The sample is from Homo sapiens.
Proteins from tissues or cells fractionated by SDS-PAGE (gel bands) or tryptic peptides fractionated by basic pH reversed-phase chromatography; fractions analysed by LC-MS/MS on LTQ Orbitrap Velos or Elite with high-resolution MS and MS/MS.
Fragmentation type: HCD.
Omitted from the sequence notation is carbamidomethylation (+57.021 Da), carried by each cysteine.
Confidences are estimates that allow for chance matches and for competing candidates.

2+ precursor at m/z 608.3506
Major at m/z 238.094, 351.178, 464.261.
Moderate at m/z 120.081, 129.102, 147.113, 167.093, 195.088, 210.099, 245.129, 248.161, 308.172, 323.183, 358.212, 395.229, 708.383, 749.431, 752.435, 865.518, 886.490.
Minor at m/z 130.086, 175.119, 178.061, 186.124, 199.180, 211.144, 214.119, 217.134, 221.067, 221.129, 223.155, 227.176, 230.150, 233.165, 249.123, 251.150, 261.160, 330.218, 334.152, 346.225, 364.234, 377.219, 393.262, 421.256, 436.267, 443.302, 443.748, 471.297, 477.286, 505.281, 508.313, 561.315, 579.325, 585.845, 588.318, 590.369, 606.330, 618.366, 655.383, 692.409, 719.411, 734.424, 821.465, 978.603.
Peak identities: 147.113 is y1 +K; 248.161 is y2 +T; 395.229 is y3 +F; 508.313 is y4 +I; 655.383 is y5 +F; 752.435 is y6 +P; 865.518 is y7 +I; 978.603 is y8 +L; 238.094 is b2 +(+43.01)-GH; 351.178 is b3 +L; 464.261 is b4 +I; 561.315 is b5 +P; 708.383 is b6 +F; 821.465 is b7 +I; 129.102 is y1-H2O; 130.086 is y1-NH3; 230.150 is y2-H2O; 377.219 is y3-H2O; 734.424 is y6-H2O; 210.099 is a2; 323.183 is a3; 436.267 is a4; 199.180 is internal LI-CO; 211.144 is internal IP; 217.134 is internal PF-CO; 221.129 is internal FT-CO; 223.155 is internal HL-CO; 227.176 is internal LI; 233.165 is internal FI-CO; 245.129 is internal PF; 249.123 is internal FT; 251.150 is internal HL; 261.160 is internal FI; 358.212 is internal IPF; 364.234 is internal HLI; 471.297 is internal LIPF; 505.281 is internal PFIF; 606.330 is internal PFIFT; 120.081 is F immonium
Call: (+43.01)-GHLIPFIFTK - 0.99
PTMs: carbamylation on the N-terminus; Theoretical neutral mass: 1214.6812 Da; Error: +4.5 ppm; Backbone bonds with an ion: 8 of 9; Species: Homo sapiens